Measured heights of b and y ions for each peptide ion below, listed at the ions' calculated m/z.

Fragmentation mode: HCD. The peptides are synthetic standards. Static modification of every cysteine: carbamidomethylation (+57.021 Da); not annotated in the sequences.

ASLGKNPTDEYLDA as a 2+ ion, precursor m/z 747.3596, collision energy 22
- [159.0764,4] (b2)
- [205.0819,31] (y2)
- [272.1605,3] (b3)
- [318.1660,31] (y3)
- [329.1819,5] (b4)
- [442.7273,2] (b9++)
- [457.2769,14] (b5)
- [481.2293,14] (y4)
- [507.2485,34] (b10++)
- [571.3198,28] (b6)
- [588.7802,85] (b11++)
- [610.2719,5] (y5)
- [611.7830,1] (y11++)
- [645.3223,67] (b12++)
- [668.3250,20] (y12++)
- [702.8357,100] (b13++)
- [711.8410,4] (y13++)
- [725.2988,3] (y6)
- [769.4203,9] (b8)
- [826.3465,1] (y7)
- [884.4472,15] (b9)
- [923.3993,16] (y8)
- [1013.4898,49] (b10)
- [1037.4421,6] (y9)
- [1165.5371,2] (y10)
- [1176.5531,61] (b11)
- [1222.5586,12] (y11)
- [1289.6372,19] (b12)
- [1335.6427,2] (y12)

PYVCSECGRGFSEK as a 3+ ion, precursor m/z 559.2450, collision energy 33
- [147.1128,20] (y1)
- [261.1234,61] (b2)
- [276.1554,5] (y2)
- [360.1918,9] (b3)
- [363.1874,8] (y3)
- [470.7189,5] (y8++)
- [520.2224,3] (b4)
- [535.2402,4] (y9++)
- [567.2773,4] (y5)
- [578.7562,18] (y10++)
- [583.7395,1] (b10++)
- [657.2737,2] (b11++)
- [658.7715,98] (y11++)
- [700.7897,2] (b12++)
- [708.3057,100] (y12++)
- [765.3110,2] (b13++)
- [780.3999,6] (y7)
- [789.8374,58] (y13++)
- [940.4305,11] (y8)
- [1069.4731,6] (y9)
- [1156.5051,20] (y10)
- [1316.5358,13] (y11)

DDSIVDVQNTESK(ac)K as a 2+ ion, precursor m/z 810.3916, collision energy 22
- [147.1128,8] (y1)
- [231.0612,4] (b2)
- [317.2183,5] (y2)
- [318.0932,26] (b3)
- [404.2504,15] (y3)
- [431.1772,44] (b4)
- [530.2457,32] (b5)
- [533.2930,8] (y4)
- [595.3066,10] (y10++)
- [634.3406,10] (y5)
- [645.2726,17] (b6)
- [651.8486,8] (y11++)
- [695.3646,8] (y12++)
- [744.3410,21] (b7)
- [748.3835,28] (y6)
- [872.3996,7] (b8)
- [876.4421,59] (y7)
- [975.5106,23] (y8)
- [986.4425,3] (b9)
- [1087.4902,4] (b10)
- [1090.5375,100] (y9)
- [1189.6060,80] (y10)
- [1216.5328,3] (b11)
- [1302.6899,3] (y11)
- [1473.6704,3] (b13)

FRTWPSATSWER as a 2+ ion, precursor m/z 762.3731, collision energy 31
- [175.1190,100] (y1)
- [304.1768,19] (b2)
- [388.1979,21] (b6++)
- [405.2245,12] (b3)
- [467.2249,11] (y8++)
- [490.2408,12] (y3)
- [577.2729,7] (y4)
- [591.3038,18] (b4)
- [678.3206,6] (y5)
- [688.8389,9] (y11++)
- [775.3886,6] (b6)
- [836.3897,11] (y7)
- [846.4257,11] (b7)
- [933.4424,89] (y8)
- [947.4734,9] (b8)
- [1034.5054,23] (b9)
- [1119.5217,27] (y9)
- [1220.5695,74] (y10)
- [1349.6273,53] (b11)

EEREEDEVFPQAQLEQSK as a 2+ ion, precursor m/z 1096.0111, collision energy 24
- [234.1448,12] (y2)
- [362.2034,16] (y3)
- [491.2460,16] (y4)
- [604.3301,16] (y5)
- [673.2787,9] (b5)
- [732.3887,12] (y6)
- [788.3057,50] (b6)
- [803.4258,12] (y7)
- [917.3483,9] (b7)
- [966.9685,16] (y16++)
- [1016.4167,44] (b8)
- [1022.9584,9] (b17++)
- [1028.5371,97] (y9)
- [1031.4899,28] (y17++)
- [1163.4851,100] (b9)
- [1175.6055,34] (y10)
- [1274.6740,6] (y11)
- [1388.5964,12] (b11)
- [1403.7166,22] (y12)
- [1459.6335,9] (b12)
- [1518.7434,3] (y13)
- [1587.6921,6] (b13)
- [1700.7762,6] (b14)
- [1829.8188,9] (b15)

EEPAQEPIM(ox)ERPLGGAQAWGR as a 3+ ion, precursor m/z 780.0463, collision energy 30
- [175.1190,2] (y1)
- [259.0925,9] (b2)
- [555.2409,2] (b5)
- [584.8203,4] (y11++)
- [649.3416,4] (y12++)
- [688.3525,10] (y6)
- [722.8593,5] (y13++)
- [779.4014,3] (y14++)
- [802.3954,2] (y8)
- [827.9277,100] (y15++)
- [892.4490,36] (y16++)
- [915.4796,2] (y9)
- [956.4783,28] (y17++)
- [991.9969,20] (y18++)
- [1012.5323,5] (y10)
- [1040.5233,24] (y19++)

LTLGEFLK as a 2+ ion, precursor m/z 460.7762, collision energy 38
- [147.1128,79] (y1)
- [215.1390,82] (b2)
- [260.1969,100] (y2)
- [385.2445,3] (b4)
- [407.2653,78] (y3)
- [536.3079,14] (y4)
- [593.3293,85] (y5)
- [661.3555,2] (b6)
- [706.4134,54] (y6)
- [807.4611,31] (y7)

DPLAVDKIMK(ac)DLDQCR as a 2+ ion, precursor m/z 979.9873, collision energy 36
- [175.1190,9] (y1)
- [213.0870,32] (b2)
- [326.1711,84] (b3)
- [335.1496,7] (y2)
- [397.2082,77] (b4)
- [463.2082,70] (y3)
- [496.2766,26] (b5)
- [578.2351,10] (y4)
- [691.3192,58] (y5)
- [806.3461,25] (y6)
- [976.4517,38] (y7)
- [1107.4922,100] (y8)
- [1220.5762,59] (y9)
- [1348.6711,36] (y10)
- [1463.6981,51] (y11)
- [1562.7665,29] (y12)
- [1633.8036,10] (y13)

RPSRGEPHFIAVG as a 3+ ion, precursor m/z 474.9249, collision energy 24
- [175.1077,15] (y2)
- [246.1448,3] (y3)
- [342.1828,1] (b6++)
- [459.2386,21] (b8++)
- [532.7728,30] (b9++)
- [589.3149,28] (b10++)
- [624.8334,100] (b11++)
- [674.3677,3] (b12++)

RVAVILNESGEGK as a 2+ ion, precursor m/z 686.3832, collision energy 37
- [147.1128,32] (y1)
- [204.1343,100] (y2)
- [256.1768,3] (b2)
- [326.7289,4] (b6++)
- [327.2139,7] (b3)
- [333.1768,11] (y3)
- [383.7503,3] (b7++)
- [390.1983,30] (y4)
- [426.2823,30] (b4)
- [448.2716,3] (b8++)
- [477.2303,30] (y5)
- [539.3664,51] (b5)
- [606.2729,7] (y6)
- [652.4504,42] (b6)
- [720.3159,11] (y7)
- [766.4934,32] (b7)
- [833.4000,8] (y8)
- [895.5359,30] (b8)
- [946.4840,4] (y9)
- [982.5680,12] (b9)
- [1039.5895,23] (b10)
- [1116.5895,3] (y11)
- [1168.6321,31] (b11)
- [1215.6580,2] (y12)
- [1225.6536,14] (b12)

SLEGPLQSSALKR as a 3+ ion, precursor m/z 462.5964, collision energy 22
- [201.1234,21] (b2)
- [330.1660,3] (b3)
- [331.2032,2] (y6++)
- [395.2325,1] (y7++)
- [500.3009,10] (y9++)
- [528.8116,39] (y10++)
- [593.3329,100] (y11++)
- [661.3992,3] (y6)
- [789.4577,2] (y7)